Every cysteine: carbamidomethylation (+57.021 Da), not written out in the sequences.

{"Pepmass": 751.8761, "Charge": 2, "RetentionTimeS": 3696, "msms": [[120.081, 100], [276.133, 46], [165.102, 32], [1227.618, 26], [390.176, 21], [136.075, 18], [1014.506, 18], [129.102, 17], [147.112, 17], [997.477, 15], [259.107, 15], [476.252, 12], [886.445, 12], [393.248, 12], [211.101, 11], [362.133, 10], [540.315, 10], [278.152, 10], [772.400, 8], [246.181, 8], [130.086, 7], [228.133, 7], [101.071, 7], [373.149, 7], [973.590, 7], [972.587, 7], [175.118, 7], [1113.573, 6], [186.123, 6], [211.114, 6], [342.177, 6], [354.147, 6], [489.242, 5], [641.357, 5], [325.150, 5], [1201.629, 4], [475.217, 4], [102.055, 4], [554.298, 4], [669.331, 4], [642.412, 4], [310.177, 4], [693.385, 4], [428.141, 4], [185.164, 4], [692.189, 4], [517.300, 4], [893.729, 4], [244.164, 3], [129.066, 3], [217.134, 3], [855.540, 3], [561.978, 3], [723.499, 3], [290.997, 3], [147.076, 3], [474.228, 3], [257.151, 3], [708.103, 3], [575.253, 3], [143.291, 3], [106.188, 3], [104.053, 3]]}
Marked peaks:
147.112: y1
246.181: y2
393.248: y3
540.315: y4
641.357: y5
772.400: y6
886.445: y7
1014.506: y8
1113.573: y9
1227.618: y10
276.133: b2
390.176: b3
489.242: b4
129.102: y1-H2O
130.086: y1-NH3
997.477: y8-NH3
669.331: y11-H2O++
259.107: b2-NH3
373.149: b3-NH3
228.133: int(VQ)
342.177: int(QNV)
101.071: Imm-Q
104.053: Imm-M
120.081: Imm-F
Candidate sequences:
1) FQNVQNMTFFVK - high
Molecular formula: C70H103N17O18S | Error: -0.7 ppm | Matched intensity: 63% | Backbone bonds with an ion: 10 of 11 | From protein: Thioredoxin-like protein 1 (LOC116303051, A0A6P8ING2) | Residues: 240-251 | Neutral mass: 1501.738 Da | Residues whose order the peaks leave open: F1-Q2

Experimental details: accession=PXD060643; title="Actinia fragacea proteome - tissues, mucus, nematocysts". Species sampled: Actinia fragacea. Recorded for this sample: material: nematocysts; extract: SDT buffer protein extract, trypsin digest. Peptides were produced with trypsin as the protease. Acquisition instrument: Q Exactive HF.